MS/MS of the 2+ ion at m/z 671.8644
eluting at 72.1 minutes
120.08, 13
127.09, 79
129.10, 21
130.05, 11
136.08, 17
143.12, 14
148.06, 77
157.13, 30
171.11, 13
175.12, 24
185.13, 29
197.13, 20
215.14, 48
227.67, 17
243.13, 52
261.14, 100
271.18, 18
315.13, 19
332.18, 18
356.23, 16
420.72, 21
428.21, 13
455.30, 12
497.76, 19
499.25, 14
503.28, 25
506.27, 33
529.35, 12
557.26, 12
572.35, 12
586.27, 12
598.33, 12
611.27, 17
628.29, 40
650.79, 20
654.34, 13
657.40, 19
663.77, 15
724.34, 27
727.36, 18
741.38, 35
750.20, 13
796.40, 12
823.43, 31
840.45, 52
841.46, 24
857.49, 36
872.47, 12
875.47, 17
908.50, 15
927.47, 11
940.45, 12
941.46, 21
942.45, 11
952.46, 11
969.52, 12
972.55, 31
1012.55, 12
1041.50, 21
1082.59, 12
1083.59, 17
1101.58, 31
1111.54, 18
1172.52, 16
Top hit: IEANEALVK(carb)ALE (90%)
Mods: carbamylation on K9 | Calculated mass: 1341.7140 Da | Share of listed intensity explained: 52% | Organism: Homo sapiens | Order not fixed by the main ion series: I1-E2, A3-N4
Interpreted peaks: 148.06 = y1, 261.14 = y2, 332.18 = y3, 503.28 = y4, 243.13 = b2, 428.21 = b4, 557.26 = b5, 628.29 = b6, 741.38 = b7, 840.45 = b8, 506.27 = b9++, 1082.59 = b10, 598.33 = b11++, 130.05 = y1-H2O, 611.27 = b6-NH3, 724.34 = b7-NH3, 823.43 = b8-NH3, 497.76 = b9-NH3++, 215.14 = a2, 157.13 = int(AL-CO), 185.13 = int(AL), 271.18 = int(VK(carb)), 315.13 = int(EAN), 356.23 = int(K(carb)AL), 455.30 = int(ALVK(carb)), 1083.59 = b10 M+1

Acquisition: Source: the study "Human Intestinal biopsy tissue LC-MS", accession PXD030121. Sample origin: Homo sapiens. Conditions of this sample: material: colon biopsy tissue; clinical group: severe ulcerative colitis; treatment: none (no infliximab history). Protease: trypsin. Fragment spectra were generated by HCD and measured on Orbitrap Exploris 480.